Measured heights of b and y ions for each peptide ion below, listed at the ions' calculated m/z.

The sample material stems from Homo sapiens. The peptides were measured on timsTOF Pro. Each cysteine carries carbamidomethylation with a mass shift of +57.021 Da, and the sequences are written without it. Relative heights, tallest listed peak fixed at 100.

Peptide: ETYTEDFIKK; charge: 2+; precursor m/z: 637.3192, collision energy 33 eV
peak_mz = 1043.541 | y = 29 | label = y8 / peak_mz = 880.477 | y = 94 | label = y7 / peak_mz = 779.430 | y = 83 | label = y6 / peak_mz = 739.278 | y = 100 | label = b6 / peak_mz = 650.387 | y = 49 | label = y5
peak_mz = 535.360 | y = 61 | label = y4 / peak_mz = 495.209 | y = 39 | label = b4

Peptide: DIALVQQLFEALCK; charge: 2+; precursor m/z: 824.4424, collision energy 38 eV
peak_mz = 1348.729 | y = 51 | label = y11 / peak_mz = 1235.645 | y = 42 | label = y10 / peak_mz = 1136.577 | y = 49 | label = y9 / peak_mz = 1008.518 | y = 61 | label = y8 / peak_mz = 881.509 | y = 47 | label = b8
peak_mz = 880.460 | y = 46 | label = y7 / peak_mz = 768.425 | y = 60 | label = b7 / peak_mz = 767.376 | y = 100 | label = y6 / peak_mz = 640.366 | y = 26 | label = b6 / peak_mz = 620.307 | y = 50 | label = y5
peak_mz = 512.308 | y = 54 | label = b5 / peak_mz = 491.265 | y = 67 | label = y4 / peak_mz = 420.228 | y = 87 | label = y3 / peak_mz = 413.239 | y = 47 | label = b4 / peak_mz = 300.155 | y = 73 | label = b3

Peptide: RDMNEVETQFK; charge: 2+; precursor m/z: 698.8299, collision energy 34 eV
peak_mz = 1250.547 | y = 29 | label = b10 / peak_mz = 1103.479 | y = 33 | label = b9 / peak_mz = 975.420 | y = 50 | label = b8 / peak_mz = 874.372 | y = 75 | label = b7 / peak_mz = 751.398 | y = 65 | label = y6
peak_mz = 745.330 | y = 57 | label = b6 / peak_mz = 652.330 | y = 67 | label = y5 / peak_mz = 646.261 | y = 100 | label = b5 / peak_mz = 523.287 | y = 57 | label = y4 / peak_mz = 294.181 | y = 81 | label = y2
peak_mz = 272.135 | y = 69 | label = b2

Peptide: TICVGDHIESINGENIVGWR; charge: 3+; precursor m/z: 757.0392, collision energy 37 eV
peak_mz = 1373.681 | y = 64 | label = y12 / peak_mz = 1339.631 | y = 53 | label = b12 / peak_mz = 1225.588 | y = 39 | label = b11 / peak_mz = 1044.522 | y = 37 | label = y9 / peak_mz = 1027.989 | y = 66 | label = y18(2+)
peak_mz = 1025.472 | y = 35 | label = b9 / peak_mz = 930.479 | y = 7 | label = y8 / peak_mz = 873.458 | y = 64 | label = y7 / peak_mz = 869.929 | y = 44 | label = y15(2+) / peak_mz = 763.351 | y = 21 | label = b14(2+)
peak_mz = 744.415 | y = 59 | label = y6 / peak_mz = 630.372 | y = 69 | label = y5 / peak_mz = 579.307 | y = 60 | label = y10(2+) / peak_mz = 522.765 | y = 100 | label = y9(2+) / peak_mz = 517.288 | y = 63 | label = y4
peak_mz = 418.220 | y = 64 | label = y3 / peak_mz = 259.148 | y = 87 | label = y4(2+)